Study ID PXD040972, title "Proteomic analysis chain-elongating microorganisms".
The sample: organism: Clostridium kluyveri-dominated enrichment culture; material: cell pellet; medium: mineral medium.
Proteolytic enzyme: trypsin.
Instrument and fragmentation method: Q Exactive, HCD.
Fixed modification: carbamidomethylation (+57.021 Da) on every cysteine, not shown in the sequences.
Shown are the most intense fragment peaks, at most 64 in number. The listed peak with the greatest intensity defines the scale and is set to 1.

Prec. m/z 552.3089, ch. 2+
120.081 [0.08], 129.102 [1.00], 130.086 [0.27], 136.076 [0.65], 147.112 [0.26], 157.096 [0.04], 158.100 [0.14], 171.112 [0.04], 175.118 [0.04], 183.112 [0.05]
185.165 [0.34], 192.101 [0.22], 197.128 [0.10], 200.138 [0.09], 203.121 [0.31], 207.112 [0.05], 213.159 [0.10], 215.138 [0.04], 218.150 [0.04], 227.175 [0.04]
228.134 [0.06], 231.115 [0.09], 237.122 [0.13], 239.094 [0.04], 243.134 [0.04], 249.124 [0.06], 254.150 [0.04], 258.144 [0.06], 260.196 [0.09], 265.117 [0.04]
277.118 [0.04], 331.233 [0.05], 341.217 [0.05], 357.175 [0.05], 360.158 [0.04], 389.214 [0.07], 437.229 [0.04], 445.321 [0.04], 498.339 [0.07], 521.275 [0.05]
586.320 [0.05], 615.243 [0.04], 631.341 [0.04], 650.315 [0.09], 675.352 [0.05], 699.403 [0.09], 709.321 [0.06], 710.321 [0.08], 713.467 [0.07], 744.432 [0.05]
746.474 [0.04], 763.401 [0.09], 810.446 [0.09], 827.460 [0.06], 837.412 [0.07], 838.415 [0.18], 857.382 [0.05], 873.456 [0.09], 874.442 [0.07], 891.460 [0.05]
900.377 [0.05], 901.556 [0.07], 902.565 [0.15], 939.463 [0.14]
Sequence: IVQLENM(ox)LK
Certainty: very strong, 99%
Modifications: oxidation on M7
Calculated mass: 1102.6056 Da
Precursor mass error: -2.2 ppm
Matched intensity: 41%
Backbone bonds with an ion: 6 of 8
Neutral mass: 1102.603 Da
Peak assignments: y1 at 147.112; y2 at 260.196; y4 at 521.275; y5 at 650.315; y6 at 763.401; y7 at 891.460; b2 at 213.159; b3 at 341.217; y1-H2O at 129.102; y1-NH3 at 130.086; y5-CH4SO at 586.320; y6-CH4SO at 699.403; y7-CH4SO at 827.460; y7-H2O at 873.456; y7-H2O^2 at 437.229; a2 at 185.165; internal LEN at 357.175